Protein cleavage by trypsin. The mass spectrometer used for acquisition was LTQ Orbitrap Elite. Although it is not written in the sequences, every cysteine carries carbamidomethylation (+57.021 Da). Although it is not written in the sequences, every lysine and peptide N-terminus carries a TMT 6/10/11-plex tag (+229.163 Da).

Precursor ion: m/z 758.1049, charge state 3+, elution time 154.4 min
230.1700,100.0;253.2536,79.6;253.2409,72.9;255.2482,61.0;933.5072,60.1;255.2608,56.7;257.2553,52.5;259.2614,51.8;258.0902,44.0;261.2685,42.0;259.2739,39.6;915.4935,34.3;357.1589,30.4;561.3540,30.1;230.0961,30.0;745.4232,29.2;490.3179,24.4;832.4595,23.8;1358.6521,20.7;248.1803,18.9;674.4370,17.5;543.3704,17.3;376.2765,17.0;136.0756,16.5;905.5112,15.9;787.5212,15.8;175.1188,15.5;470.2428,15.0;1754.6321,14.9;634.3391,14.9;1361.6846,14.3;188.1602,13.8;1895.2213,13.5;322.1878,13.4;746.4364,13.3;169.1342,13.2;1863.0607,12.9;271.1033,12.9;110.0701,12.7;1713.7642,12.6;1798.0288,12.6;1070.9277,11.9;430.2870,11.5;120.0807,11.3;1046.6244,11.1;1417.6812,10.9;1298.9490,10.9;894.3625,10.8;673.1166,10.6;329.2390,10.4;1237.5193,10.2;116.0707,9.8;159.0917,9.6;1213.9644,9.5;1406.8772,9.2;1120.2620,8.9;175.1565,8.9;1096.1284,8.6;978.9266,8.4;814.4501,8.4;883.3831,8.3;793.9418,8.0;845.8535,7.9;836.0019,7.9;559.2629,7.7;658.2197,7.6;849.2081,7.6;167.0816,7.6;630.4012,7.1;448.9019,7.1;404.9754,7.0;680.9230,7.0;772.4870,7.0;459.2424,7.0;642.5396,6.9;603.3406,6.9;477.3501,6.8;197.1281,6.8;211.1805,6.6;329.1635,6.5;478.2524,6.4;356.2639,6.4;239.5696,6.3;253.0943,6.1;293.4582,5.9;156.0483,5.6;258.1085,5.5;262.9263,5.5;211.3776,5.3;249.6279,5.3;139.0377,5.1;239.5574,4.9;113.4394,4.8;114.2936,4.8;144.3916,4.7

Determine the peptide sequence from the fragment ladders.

Precursor m/z 758.1049 at 3+ works out to 2271.293 Da neutral mass.

The y ions, taken from the C-terminus, build up from water plus a proton (19.018):
y1 376.2765: +357.2587 = K(+229.16)
y2 490.3179: +114.0414 = N
y3 561.3540: +71.0361 = A
y4 674.4370: +113.0830 = L/I
y5 787.5212: +113.0842 = L/I
y7 1046.6244: +259.1032 = a gap that could be C(+57.02) + V, or M + Q
Last y ion to whole peptide (MH+): 1225.68 = residues left unassigned

We read the b series from the N-terminus, starting from a proton (1.007):
b1 329.2390: +328.2317 = V with the terminal +229.16
b2 430.2870: +101.0480 = T
b3 543.3704: +113.0834 = L/I
b4 630.4012: +87.0308 = S
b5 745.4232: +115.0220 = D
b6 832.4595: +87.0363 = S
b7 933.5072: +101.0477 = T

From b 933.5072, y 1046.6244 and the neutral mass: 293.18 = a gap that could be H + R

Together the steps give VTLSDST<gap 293.18><gap 259.1032>LLANK, with each open stretch written as its mass. Mass does not tell L from I, so L stands for either.

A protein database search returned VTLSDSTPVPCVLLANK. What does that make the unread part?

PVP weighs 293.174, for the gap of 293.18.
C[Carbamidomethyl]V weighs 259.099, for the gap of 259.1032.
The peptide's calculated mass is 2271.291 Da.

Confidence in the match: confident
Marked peaks: 230.1700 is tag ion | 933.5072 is b7 | 915.4935 is b7-H2O | 561.3540 is y3 | 745.4232 is b5 | 490.3179 is y2 | 832.4595 is b6 | 674.4370 is y4 | 543.3704 is b3 | 376.2765 is y1 | 905.5112 is a7 | 787.5212 is y5 | 430.2870 is b2 | 1046.6244 is y7 | 329.2390 is b1 | 814.4501 is b6-H2O | 630.4012 is b4